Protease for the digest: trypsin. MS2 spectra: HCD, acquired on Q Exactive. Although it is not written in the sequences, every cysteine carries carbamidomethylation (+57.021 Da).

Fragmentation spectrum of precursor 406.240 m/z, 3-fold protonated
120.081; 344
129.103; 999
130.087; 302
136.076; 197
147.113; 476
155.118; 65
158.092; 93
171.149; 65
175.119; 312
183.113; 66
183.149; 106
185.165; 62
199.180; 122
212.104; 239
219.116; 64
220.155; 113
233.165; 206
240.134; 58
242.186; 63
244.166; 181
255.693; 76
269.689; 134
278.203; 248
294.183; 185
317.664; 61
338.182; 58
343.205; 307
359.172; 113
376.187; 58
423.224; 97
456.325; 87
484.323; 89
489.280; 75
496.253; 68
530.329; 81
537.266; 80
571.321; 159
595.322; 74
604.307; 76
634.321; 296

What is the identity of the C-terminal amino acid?
That is lysine (K).

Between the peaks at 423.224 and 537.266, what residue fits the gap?
The peaks are 114.042 apart, matching asparagine (N) with residue mass 114.043.

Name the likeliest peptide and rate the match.
KKQVVPNFEK
Match confidence: high

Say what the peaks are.
b2^2+: 129.103
y1: 147.113
F immonium: 120.081
y1-NH3: 130.087
y5: 634.321
int(PN): 212.104
int(PNF): 359.172
y3: 423.224
b4: 484.323
y4: 537.266
y5^2+: 317.664